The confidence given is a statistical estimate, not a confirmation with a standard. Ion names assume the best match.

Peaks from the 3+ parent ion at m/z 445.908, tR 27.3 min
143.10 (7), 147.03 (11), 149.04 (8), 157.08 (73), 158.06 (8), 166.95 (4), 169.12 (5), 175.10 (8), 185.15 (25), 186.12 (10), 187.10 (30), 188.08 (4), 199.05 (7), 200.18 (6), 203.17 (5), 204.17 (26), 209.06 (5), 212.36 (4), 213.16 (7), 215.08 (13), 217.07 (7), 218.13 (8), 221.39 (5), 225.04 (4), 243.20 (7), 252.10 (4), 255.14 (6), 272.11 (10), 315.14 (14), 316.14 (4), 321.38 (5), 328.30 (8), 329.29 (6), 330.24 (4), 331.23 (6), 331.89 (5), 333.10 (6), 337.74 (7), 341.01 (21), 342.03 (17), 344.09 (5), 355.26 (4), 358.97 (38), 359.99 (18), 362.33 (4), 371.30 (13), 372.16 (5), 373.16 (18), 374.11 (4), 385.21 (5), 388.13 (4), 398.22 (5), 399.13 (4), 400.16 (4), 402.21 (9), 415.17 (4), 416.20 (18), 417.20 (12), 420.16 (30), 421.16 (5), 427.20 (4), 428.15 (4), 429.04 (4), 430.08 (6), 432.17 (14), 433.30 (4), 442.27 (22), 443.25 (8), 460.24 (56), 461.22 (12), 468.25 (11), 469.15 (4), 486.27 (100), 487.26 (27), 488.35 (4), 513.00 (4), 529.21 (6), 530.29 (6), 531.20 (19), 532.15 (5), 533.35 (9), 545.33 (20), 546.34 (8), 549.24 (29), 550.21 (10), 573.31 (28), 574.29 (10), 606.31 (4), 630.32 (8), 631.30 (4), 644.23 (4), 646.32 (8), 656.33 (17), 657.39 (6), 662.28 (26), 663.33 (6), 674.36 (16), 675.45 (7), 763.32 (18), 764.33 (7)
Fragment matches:
147.03  y1
204.17  y2
333.10  y3
420.16  y4
549.24  y5
662.28  y6
763.32  y7
460.24  b4
573.31  b5
674.36  b6
187.10  y2-NH3
315.14  y3-H2O
402.21  y4-H2O
656.33  b6-H2O
545.33  a5
421.16  y4+i
461.22  b4+i
550.21  y5+i
574.29  b5+i
657.39  b6-H2O+i
663.33  y6+i
675.45  b6+i
764.33  y7+i
Likeliest peptide: RTTTITIESEGK 99%
Mods: none
Chemical formula: C55H98N16O22
Share of listed intensity explained: 34%
Observed mass: 1334.702 Da

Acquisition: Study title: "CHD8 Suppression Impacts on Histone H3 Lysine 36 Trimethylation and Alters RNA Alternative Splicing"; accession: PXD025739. Origin (species): Homo sapiens. Digestion was done with trypsin. Tandem mass spectra were obtained on Orbitrap Fusion by means of HCD fragmentation. MS2 resolution: low (0.5 m/z tolerance).